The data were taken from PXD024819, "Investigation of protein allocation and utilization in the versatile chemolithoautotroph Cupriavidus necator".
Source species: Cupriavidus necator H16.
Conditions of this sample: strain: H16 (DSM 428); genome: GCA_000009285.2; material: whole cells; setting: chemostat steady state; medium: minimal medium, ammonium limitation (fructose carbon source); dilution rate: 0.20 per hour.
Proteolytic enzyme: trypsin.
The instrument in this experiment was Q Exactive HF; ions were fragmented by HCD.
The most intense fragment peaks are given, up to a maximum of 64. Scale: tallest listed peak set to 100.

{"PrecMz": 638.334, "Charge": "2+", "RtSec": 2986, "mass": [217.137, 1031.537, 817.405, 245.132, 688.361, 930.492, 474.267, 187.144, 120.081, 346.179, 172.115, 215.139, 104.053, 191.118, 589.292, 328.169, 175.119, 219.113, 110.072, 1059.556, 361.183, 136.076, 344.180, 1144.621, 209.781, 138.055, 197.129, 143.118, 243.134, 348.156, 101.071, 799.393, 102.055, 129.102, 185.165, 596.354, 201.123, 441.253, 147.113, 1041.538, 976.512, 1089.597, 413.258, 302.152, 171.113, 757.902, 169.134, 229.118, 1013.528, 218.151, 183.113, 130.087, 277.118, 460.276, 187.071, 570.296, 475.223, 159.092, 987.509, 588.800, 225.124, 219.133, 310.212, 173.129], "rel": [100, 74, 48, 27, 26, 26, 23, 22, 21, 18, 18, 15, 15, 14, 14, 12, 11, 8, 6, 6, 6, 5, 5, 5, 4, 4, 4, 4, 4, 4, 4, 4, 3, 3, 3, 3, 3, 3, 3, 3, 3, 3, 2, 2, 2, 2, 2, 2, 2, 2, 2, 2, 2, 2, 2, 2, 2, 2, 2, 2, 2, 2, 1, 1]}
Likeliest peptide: MITLEVDLGER
P(correct): 99%
Formula: C54H94N14O19S | Matched intensity: 77% | Bond coverage: 9 of 10 | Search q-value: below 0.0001 | Measured neutral mass: 1274.653 Da
Fragment assignments:
- 102.06: Imm-E
- 104.05: Imm-M
- 143.12: internal LG-CO
- 171.11: internal LG
- 175.12: y(1)
- 187.07: internal GE
- 187.14: internal IT-CO
- 197.13: internal IT-H2O
- 201.12: internal EV-CO
- 215.14: internal IT
- 217.14: a(2)
- 225.12: internal LE-H2O
- 229.12: internal EV
- 243.13: internal LE
- 245.13: b(2)
- 328.17: b(3)-H2O
- 344.18: internal TLE
- 346.18: b(3)
- 361.18: y(3)
- 441.25: b(4)-H2O
- 474.27: y(4)
- 570.30: b(5)-H2O
- 589.29: y(5)
- 688.36: y(6)
- 799.39: y(7)-H2O
- 817.41: y(7)
- 930.49: y(8)
- 1013.53: y(9)-H2O
- 1031.54: y(9)
- 1144.62: y(10)